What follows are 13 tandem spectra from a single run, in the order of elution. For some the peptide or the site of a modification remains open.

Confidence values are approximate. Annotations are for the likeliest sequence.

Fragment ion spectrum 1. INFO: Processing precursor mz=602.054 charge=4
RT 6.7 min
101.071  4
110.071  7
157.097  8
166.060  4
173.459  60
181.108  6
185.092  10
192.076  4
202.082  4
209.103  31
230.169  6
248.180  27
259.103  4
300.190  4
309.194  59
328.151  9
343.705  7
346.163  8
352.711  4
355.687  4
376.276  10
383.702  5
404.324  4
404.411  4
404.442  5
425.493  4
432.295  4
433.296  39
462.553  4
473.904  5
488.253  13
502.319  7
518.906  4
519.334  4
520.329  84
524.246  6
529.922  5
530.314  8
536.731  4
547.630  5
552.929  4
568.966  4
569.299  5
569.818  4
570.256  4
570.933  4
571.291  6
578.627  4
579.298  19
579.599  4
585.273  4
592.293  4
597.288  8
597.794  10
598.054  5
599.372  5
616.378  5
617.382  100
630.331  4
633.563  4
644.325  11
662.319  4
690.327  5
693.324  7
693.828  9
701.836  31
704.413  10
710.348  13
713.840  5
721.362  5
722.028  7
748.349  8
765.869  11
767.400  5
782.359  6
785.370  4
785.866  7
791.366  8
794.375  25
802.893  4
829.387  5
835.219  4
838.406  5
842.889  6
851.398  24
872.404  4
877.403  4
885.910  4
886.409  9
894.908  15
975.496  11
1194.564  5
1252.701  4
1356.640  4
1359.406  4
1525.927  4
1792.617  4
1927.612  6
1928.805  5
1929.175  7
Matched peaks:
- 376.276: y1
- 433.296: y2
- 520.329: y3
- 617.382: y4
- 309.194: y4++
- 704.413: y5
- 352.711: y5++
- 975.496: b7
- 488.253: b7++
- 644.325: b10++
- 701.836: b11++
- 765.869: b12++
- 794.375: b13++
- 529.922: b13+++
- 851.398: b14++
- 894.908: b15++
- 502.319: y3-H2O
- 599.372: y4-H2O
- 300.190: y4-H2O++
- 343.705: y5-H2O++
- 571.291: b9-H2O++
- 693.324: b11-NH3++
- 785.370: b13-H2O++
- 785.866: b13-NH3++
- 842.889: b14-NH3++
- 885.910: b15-H2O++
- 886.409: b15-NH3++
- 597.794: p-NH3++++
- 157.097: internal PS-CO
- 185.092: internal PS
- 202.082: internal NS
- 259.103: internal GNS
- 101.071: Q immonium
- 110.071: H immonium
- 230.169: tag ion
- 693.828: b11-NH3++ iso1
Best candidate: [+229.1629]-AHHGTQNPSQDQGNSPSGK[+229.1629]
Confidence: 99%

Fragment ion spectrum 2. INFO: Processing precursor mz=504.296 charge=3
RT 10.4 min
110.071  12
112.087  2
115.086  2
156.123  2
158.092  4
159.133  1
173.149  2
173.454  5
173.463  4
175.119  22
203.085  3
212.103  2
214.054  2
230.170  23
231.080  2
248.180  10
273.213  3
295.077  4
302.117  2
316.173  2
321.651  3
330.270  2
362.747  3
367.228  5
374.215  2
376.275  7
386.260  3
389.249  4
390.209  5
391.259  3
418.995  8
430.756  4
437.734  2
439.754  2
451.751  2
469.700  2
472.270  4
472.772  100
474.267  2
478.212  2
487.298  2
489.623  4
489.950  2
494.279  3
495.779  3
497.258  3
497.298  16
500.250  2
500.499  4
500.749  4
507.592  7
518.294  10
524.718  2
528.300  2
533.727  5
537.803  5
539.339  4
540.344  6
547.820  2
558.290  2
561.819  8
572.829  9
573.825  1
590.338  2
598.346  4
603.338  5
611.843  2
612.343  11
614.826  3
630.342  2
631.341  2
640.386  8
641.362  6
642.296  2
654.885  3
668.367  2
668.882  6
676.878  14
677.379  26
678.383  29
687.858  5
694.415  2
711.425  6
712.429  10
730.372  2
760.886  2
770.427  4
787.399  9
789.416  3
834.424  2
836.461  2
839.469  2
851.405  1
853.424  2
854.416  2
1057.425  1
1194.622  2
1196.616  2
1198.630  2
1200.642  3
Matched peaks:
- 175.119: y1
- 389.249: y3
- 518.294: y4
- 730.372: y6
- 787.399: y7
- 572.829: y8++
- 367.228: b1
- 362.747: b2++
- 391.259: b3++
- 497.298: b5++
- 561.819: b6++
- 612.343: b7++
- 668.882: b8++
- 158.092: y1-NH3
- 603.338: b7-H2O++
- 110.071: H immonium
- 112.087: R-NH3 immonium
- 230.170: tag ion
Best candidate: [+229.1629]-HK[+229.1629]GPDETLR
Confidence: 99%

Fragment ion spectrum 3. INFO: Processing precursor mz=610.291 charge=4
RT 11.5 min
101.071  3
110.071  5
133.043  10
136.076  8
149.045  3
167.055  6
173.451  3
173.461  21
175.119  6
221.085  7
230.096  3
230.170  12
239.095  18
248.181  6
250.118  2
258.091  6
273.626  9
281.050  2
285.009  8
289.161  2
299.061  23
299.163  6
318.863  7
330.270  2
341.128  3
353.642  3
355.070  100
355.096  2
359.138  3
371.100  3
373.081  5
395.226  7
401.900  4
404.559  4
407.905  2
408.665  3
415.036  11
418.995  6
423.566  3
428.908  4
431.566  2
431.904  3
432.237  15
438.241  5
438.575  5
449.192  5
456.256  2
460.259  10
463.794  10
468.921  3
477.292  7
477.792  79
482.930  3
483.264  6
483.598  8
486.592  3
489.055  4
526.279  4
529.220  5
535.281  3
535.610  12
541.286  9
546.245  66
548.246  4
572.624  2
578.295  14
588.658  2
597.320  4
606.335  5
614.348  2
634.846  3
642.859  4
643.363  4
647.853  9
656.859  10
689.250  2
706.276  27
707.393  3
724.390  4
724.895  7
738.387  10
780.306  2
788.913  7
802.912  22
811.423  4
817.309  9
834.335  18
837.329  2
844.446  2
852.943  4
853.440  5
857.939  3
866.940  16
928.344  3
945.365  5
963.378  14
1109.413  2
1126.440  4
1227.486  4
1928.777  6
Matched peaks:
- 175.119: y1
- 289.161: y2
- 449.192: y3
- 546.245: y4
- 273.626: y4++
- 706.276: y5
- 353.642: y5++
- 834.335: y6
- 963.378: y7
- 1126.440: y8
- 1227.486: y9
- 460.259: b2
- 597.320: b3
- 299.163: b3++
- 477.792: b4++
- 318.863: b4+++
- 606.335: b6++
- 404.559: b6+++
- 656.859: b7++
- 438.241: b7+++
- 738.387: b8++
- 802.912: b9++
- 535.610: b9+++
- 866.940: b10++
- 578.295: b10+++
- 529.220: y4-NH3
- 689.250: y5-NH3
- 817.309: y6-NH3
- 1109.413: y8-NH3
- 647.853: b7-H2O++
- 857.939: b10-H2O++
- 230.096: internal PC[+57.0215]-CO
- 258.091: internal PC[+57.0215]
- 341.128: internal PC[+57.0215]T-H2O
- 359.138: internal PC[+57.0215]T
- 101.071: Q immonium
- 110.071: H immonium
- 133.043: C(cam) immonium
- 136.076: Y immonium
- 230.170: tag ion
- 438.575: b7+++ iso1
Best candidate: [+229.1629]-TEHK[+229.1629]PC[+57.0215]TYQ[+0.9840]QC[+57.0215]PC[+57.0215]NR
Confidence: 99%

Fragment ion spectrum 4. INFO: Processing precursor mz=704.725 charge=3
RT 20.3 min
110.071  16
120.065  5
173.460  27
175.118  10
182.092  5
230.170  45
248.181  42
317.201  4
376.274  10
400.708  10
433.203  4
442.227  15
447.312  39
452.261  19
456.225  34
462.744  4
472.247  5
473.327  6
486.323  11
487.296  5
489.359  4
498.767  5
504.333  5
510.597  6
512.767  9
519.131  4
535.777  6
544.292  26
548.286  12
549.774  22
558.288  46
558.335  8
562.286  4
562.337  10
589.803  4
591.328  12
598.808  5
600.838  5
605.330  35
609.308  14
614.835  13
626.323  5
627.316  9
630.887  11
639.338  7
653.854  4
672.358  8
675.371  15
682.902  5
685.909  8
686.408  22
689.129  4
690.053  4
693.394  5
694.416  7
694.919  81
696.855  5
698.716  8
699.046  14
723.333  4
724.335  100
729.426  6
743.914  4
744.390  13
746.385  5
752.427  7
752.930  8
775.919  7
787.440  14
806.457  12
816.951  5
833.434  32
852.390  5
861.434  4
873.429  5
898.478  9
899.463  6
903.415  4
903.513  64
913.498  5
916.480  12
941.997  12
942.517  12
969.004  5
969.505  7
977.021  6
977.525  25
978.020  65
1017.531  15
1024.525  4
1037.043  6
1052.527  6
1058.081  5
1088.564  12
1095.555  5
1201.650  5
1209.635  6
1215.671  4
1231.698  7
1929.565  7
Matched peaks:
- 376.274: y1
- 447.312: y2
- 562.337: y3
- 806.457: y5
- 903.513: y6
- 452.261: y6++
- 630.887: y7++
- 694.919: y8++
- 752.427: y9++
- 816.951: y10++
- 898.478: y11++
- 317.201: b1
- 609.308: b3
- 724.335: b4
- 852.390: b5
- 1209.635: b6
- 605.330: b6++
- 653.854: b7++
- 775.919: b9++
- 833.434: b10++
- 685.909: y8-H2O++
- 686.408: y8-NH3++
- 743.914: y9-NH3++
- 698.716: p-H2O+++
- 699.046: p-NH3+++
- 230.170: tag ion
- 752.930: y9++ iso1
Best candidate: [+229.1629]-SYEN[+0.9840]QK[+229.1629]PPFDAK[+229.1629]
Confidence: 99%

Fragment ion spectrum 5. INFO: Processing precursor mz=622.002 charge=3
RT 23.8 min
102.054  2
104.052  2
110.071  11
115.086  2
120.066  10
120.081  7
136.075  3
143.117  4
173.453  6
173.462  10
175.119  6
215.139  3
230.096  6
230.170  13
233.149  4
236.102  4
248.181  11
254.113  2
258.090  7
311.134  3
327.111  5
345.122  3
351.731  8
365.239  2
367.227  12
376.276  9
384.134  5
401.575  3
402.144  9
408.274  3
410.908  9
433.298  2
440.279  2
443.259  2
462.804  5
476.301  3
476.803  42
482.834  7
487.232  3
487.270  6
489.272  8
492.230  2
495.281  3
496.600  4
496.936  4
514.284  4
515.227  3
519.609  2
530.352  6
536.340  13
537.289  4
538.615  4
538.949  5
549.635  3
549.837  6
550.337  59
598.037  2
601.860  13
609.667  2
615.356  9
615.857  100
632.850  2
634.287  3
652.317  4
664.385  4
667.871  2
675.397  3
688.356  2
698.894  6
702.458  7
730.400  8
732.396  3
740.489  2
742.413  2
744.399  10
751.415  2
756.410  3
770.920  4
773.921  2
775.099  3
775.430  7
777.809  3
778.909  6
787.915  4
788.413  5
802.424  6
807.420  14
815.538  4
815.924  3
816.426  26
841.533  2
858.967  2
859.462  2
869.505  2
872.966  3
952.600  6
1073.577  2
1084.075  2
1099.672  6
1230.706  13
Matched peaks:
- 120.066: y1
- 233.149: y2
- 634.287: y6
- 702.458: b2
- 351.731: b2++
- 815.538: b3
- 408.274: b3++
- 952.600: b4
- 476.803: b4++
- 1099.672: b5
- 550.337: b5++
- 1230.706: b6
- 615.857: b6++
- 664.385: b7++
- 744.399: b8++
- 787.915: b9++
- 816.426: b10++
- 872.966: b11++
- 102.054: y1-H2O
- 215.139: y2-H2O
- 778.909: b9-H2O++
- 807.420: b10-H2O++
- 230.096: internal PC[+57.0215]-CO
- 258.090: internal PC[+57.0215]
- 327.111: internal PC[+57.0215]S-H2O
- 345.122: internal PC[+57.0215]S
- 402.144: internal PC[+57.0215]SG
- 515.227: internal PC[+57.0215]SGL
- 104.052: M immonium
- 110.071: H immonium
- 120.081: F immonium
- 230.170: tag ion
- 788.413: b9++ iso1
Best candidate: [+229.1629]-K[+229.1629]DIHFMPC[+57.0215]SGLT
Confidence: 99%

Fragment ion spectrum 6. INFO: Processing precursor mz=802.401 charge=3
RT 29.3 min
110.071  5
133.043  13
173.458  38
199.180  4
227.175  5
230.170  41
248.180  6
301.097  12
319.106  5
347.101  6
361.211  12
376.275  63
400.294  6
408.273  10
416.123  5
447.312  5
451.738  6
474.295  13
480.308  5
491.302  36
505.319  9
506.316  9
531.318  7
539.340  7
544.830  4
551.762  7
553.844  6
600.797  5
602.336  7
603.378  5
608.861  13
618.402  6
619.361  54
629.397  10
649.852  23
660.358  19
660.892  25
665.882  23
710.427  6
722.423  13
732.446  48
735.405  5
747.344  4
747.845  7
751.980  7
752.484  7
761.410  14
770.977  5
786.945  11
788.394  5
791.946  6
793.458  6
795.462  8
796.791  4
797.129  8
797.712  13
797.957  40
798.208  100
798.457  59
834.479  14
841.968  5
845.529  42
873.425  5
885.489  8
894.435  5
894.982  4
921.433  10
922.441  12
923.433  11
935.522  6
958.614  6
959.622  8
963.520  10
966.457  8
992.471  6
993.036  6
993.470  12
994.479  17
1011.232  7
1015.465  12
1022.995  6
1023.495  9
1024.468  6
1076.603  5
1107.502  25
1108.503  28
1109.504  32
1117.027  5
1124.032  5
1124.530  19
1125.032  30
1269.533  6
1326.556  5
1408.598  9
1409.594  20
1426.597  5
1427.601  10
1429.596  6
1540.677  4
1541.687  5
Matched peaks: none made
Best candidate: no reliable match

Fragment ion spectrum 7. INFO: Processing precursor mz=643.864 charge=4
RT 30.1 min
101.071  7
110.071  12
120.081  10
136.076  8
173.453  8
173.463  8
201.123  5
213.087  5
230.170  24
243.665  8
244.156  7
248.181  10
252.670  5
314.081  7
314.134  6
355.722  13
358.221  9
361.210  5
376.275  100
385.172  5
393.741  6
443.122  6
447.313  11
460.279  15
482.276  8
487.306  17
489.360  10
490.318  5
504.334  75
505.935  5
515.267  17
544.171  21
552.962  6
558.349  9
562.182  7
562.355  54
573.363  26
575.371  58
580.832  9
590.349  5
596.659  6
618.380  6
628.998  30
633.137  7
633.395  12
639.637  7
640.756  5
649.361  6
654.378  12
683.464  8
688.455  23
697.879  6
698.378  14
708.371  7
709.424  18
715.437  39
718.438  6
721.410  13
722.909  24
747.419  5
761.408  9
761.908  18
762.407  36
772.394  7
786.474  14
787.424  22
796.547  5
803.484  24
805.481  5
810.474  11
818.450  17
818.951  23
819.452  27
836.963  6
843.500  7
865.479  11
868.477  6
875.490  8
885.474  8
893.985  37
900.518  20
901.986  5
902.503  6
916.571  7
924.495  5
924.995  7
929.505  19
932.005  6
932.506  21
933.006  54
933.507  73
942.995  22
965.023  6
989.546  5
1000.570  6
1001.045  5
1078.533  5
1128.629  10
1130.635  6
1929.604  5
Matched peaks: none made
Best candidate: unknown

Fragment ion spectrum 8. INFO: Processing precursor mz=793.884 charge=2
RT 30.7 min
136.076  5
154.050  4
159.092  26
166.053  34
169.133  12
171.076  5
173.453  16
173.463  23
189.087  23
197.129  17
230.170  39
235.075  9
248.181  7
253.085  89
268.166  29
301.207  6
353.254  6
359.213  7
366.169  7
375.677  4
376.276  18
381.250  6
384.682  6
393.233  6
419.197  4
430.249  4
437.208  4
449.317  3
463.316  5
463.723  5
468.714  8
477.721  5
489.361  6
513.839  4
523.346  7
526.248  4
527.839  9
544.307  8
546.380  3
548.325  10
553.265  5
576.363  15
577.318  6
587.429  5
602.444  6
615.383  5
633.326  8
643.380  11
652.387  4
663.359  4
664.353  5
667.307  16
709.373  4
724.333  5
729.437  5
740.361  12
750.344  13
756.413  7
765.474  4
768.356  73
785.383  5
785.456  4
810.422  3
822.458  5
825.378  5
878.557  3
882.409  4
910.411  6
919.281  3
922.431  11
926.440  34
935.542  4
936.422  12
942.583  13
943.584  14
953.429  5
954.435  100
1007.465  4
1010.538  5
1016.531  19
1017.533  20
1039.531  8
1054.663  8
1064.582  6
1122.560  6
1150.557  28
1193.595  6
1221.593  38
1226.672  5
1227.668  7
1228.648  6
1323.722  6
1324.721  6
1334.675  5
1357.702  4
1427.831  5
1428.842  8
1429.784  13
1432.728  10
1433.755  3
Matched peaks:
- 166.053: y1
- 253.085: y2
- 366.169: y3
- 437.208: y4
- 633.326: y6
- 393.233: b1
- 553.265: b2
- 667.307: b3
- 768.356: b4
- 954.435: b5
- 1150.557: b7
- 1221.593: b8
- 1334.675: b9
- 189.087: y2-CH4SO
- 235.075: y2-H2O
- 419.197: y4-H2O
- 750.344: b4-H2O
- 936.422: b5-H2O
- 740.361: a4
- 926.440: a5
- 1122.560: a7
- 1193.595: a8
- 169.133: internal PV-CO
- 197.129: internal PV
- 268.166: internal PVA
- 381.250: internal PVAI
- 136.076: Y immonium
- 159.092: W immonium
- 230.170: tag ion
Best candidate: [+229.1629]-YC[+57.0215]NTWPVAISM[+15.9949]
Confidence: 99%

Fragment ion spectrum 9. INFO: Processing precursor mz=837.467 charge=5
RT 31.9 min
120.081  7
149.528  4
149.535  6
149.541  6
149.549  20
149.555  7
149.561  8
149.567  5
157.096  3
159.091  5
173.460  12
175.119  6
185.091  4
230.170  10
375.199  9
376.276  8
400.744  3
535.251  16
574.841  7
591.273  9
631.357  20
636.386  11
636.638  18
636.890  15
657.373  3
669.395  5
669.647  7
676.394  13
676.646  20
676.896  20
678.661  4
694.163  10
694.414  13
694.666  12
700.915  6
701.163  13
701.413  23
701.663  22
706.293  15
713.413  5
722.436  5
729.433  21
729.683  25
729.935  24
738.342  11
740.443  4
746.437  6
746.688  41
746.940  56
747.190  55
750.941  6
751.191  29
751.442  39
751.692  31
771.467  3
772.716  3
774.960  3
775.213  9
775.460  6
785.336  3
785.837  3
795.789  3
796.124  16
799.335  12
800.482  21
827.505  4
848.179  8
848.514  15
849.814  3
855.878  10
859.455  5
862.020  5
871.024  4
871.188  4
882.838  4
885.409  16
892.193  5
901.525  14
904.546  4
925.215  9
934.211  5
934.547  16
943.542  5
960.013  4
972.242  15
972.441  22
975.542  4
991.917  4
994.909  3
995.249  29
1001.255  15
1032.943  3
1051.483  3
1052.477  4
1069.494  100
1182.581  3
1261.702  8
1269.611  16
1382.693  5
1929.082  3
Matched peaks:
- 175.119: y1
- 375.199: y3
- 591.273: y5
- 738.342: y6
- 885.409: y7
- 972.441: y8
- 1069.494: y9
- 535.251: y9++
- 1182.581: y10
- 1269.611: y11
- 1382.693: y12
- 1261.702: b7
- 631.357: b7++
- 848.179: b15+++
- 901.525: b16+++
- 934.547: b17+++
- 972.242: b18+++
- 1001.255: b19+++
- 1051.483: y9-H2O
- 1052.477: y9-NH3
- 120.081: F immonium
- 230.170: tag ion
- 848.514: b15+++ iso1
Best candidate: [+229.1629]-LK[+229.1629]ETSEN[+0.9840]ALK[+229.1629]K[+229.1629]PVADC[+57.0215]VISIPSFFTDAER
Confidence: 85%
Competing matches: another sequence or form (confidence 15%)

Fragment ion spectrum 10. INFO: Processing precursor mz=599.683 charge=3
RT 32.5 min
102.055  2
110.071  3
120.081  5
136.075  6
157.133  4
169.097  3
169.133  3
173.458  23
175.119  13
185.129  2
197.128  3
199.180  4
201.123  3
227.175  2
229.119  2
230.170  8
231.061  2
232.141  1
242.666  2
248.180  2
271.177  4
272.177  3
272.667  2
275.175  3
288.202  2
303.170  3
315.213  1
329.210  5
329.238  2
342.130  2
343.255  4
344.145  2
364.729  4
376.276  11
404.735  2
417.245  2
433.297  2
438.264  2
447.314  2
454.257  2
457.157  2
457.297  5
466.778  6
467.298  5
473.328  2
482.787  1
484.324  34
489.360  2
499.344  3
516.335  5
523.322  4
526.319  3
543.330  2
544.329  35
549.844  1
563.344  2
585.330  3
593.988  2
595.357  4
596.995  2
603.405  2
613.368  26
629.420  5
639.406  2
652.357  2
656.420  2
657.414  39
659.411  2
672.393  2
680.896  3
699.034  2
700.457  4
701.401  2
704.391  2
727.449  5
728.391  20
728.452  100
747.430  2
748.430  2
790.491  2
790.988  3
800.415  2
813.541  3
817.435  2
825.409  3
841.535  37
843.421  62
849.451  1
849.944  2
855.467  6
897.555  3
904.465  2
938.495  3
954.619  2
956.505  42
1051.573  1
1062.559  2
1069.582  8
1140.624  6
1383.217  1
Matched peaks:
- 175.119: y1
- 288.202: y2
- 484.324: y4
- 242.666: y4++
- 613.368: y5
- 728.391: y6
- 843.421: y7
- 956.505: y8
- 1069.582: y9
- 1140.624: y10
- 343.255: b1
- 457.297: b2
- 544.329: b3
- 657.414: b4
- 728.452: b5
- 841.535: b6
- 954.619: b7
- 271.177: y2-NH3
- 467.298: y4-NH3
- 595.357: y5-H2O
- 825.409: y7-H2O
- 938.495: y8-H2O
- 1051.573: y9-H2O
- 526.319: b3-H2O
- 639.406: b4-H2O
- 516.335: a3
- 629.420: a4
- 700.457: a5
- 813.541: a6
- 157.133: internal LA-CO
- 169.133: internal PV-CO
- 185.129: internal LA
- 197.128: internal PV
- 199.180: internal IL-CO
- 201.123: internal SL
- 227.175: internal IL
- 229.119: internal LD
- 231.061: internal DD
- 342.130: internal DEP
- 344.145: internal LDD
- 457.157: internal DDEP
- 102.055: E immonium
- 230.170: tag ion
Best candidate: [+229.1629]-INSLAILDDEPVIR
Confidence: 99%

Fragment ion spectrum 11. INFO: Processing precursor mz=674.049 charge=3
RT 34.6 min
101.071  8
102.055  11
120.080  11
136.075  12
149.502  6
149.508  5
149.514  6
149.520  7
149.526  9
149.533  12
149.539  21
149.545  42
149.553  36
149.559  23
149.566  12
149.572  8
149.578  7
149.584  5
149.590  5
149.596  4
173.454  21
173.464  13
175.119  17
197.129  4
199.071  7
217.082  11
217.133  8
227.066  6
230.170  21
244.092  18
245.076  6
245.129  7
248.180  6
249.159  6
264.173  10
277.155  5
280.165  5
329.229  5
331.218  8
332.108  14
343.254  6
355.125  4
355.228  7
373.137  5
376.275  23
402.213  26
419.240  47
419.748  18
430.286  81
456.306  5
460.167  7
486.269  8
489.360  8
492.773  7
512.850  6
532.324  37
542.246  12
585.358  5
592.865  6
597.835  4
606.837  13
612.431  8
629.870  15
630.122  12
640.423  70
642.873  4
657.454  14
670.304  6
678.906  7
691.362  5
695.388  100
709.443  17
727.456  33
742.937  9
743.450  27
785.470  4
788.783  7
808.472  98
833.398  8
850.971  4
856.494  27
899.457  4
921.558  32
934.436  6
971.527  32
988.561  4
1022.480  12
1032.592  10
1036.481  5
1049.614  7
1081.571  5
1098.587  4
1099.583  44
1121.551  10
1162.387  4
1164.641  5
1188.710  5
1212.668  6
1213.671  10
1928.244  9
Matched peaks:
- 376.275: y1
- 343.254: b1
- 727.456: b4
- 856.494: b5
- 971.527: b6
- 486.269: b6++
- 1212.668: b9
- 606.837: b9++
- 430.286: y2-NH3
- 709.443: b4-H2O
- 355.228: b4-H2O++
- 419.748: b5-H2O++
- 597.835: b9-H2O++
- 101.071: Q immonium
- 102.055: E immonium
- 230.170: tag ion
- 1213.671: b9 iso1
Best candidate: [+229.1629]-LREVEDGIATMQAK[+229.1629] with an M+1 precursor
Confidence: 30%
Competing matches: another sequence or form (confidence 70%)

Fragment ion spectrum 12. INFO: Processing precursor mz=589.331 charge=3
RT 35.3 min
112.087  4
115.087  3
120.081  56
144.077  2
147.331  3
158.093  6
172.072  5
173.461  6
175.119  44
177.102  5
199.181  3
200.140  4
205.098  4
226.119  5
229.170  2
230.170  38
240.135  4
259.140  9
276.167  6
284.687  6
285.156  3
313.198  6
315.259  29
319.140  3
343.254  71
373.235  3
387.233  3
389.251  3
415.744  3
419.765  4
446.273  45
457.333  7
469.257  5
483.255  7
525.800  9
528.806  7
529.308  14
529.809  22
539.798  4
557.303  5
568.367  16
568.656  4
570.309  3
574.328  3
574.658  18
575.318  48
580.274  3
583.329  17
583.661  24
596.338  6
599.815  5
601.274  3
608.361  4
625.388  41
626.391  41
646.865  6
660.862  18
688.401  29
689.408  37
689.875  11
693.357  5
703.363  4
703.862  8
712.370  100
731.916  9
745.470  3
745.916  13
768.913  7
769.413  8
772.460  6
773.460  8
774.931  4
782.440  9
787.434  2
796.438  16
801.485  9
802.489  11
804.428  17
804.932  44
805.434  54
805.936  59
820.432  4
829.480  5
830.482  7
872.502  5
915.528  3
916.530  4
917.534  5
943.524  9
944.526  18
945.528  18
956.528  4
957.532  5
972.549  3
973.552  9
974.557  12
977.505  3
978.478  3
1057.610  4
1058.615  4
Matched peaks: none made
Best candidate: unassigned

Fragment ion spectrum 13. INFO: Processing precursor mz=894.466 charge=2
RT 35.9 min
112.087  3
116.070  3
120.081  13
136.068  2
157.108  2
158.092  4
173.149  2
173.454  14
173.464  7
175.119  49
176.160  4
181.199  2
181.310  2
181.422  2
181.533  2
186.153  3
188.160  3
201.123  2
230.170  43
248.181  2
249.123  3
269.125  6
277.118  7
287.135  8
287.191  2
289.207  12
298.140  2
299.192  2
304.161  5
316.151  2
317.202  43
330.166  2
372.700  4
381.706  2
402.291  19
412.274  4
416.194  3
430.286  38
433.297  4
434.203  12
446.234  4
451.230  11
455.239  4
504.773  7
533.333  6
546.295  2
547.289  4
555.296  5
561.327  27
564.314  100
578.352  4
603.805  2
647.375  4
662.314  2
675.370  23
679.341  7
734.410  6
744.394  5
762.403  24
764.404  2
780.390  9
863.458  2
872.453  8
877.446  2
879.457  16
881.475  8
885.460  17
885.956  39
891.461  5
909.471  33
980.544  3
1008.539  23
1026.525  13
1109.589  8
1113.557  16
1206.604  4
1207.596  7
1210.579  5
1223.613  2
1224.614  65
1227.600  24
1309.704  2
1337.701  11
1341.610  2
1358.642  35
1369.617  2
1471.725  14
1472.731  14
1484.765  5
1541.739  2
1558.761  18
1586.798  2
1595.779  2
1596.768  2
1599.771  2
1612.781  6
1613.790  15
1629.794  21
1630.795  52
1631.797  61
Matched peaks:
- 175.119: y1
- 304.161: y2
- 451.230: y3
- 564.314: y4
- 679.341: y5
- 780.390: y6
- 879.457: y7
- 1026.525: y8
- 1113.557: y9
- 1227.600: y10
- 1358.642: y11
- 1471.725: y12
- 317.202: b1
- 430.286: b2
- 561.327: b3
- 675.370: b4
- 762.403: b5
- 909.471: b6
- 1008.539: b7
- 1109.589: b8
- 1224.614: b9
- 1337.701: b10
- 1484.765: b11
- 157.108: y1-H2O
- 158.092: y1-NH3
- 287.135: y2-NH3
- 434.203: y3-NH3
- 547.289: y4-NH3
- 662.314: y5-NH3
- 1210.579: y10-NH3
- 1341.610: y11-NH3
- 412.274: b2-H2O
- 744.394: b5-H2O
- 891.461: b6-H2O
- 1206.604: b9-H2O
- 1207.596: b9-NH3
- 1596.768: b12-NH3
- 289.207: a1
- 402.291: a2
- 533.333: a3
- 647.375: a4
- 734.410: a5
- 881.475: a6
- 980.544: a7
- 1309.704: a10
- 885.460: p-H2O++
- 885.956: p-NH3++
- 201.123: internal VT
- 249.123: internal FE-CO
- 277.118: internal FE
- 298.140: internal VTD-H2O
- 316.151: internal VTD
- 330.166: internal TDI
- 112.087: R-NH3 immonium
- 120.081: F immonium
- 230.170: tag ion
- 1472.731: y12 iso1
Best candidate: [+229.1629]-SIMNSFVTDIFER
Confidence: 99%

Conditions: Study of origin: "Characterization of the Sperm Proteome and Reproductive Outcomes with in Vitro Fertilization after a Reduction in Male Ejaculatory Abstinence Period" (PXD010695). Origin (species): Homo sapiens. The study asks why semen from a short ejaculatory abstinence gives better sperm quality and IVF outcomes. Normal men gave a semen sample after 3–7 days of abstinence and a second one after 1–3 hours, and sperm proteomes and protein lysine modifications were compared between the two abstinence periods. The sample: material: sperm from semen; clinical group: normal. The protease used was trypsin. The fragmentation method was HCD, and the measurements were made on Orbitrap Fusion.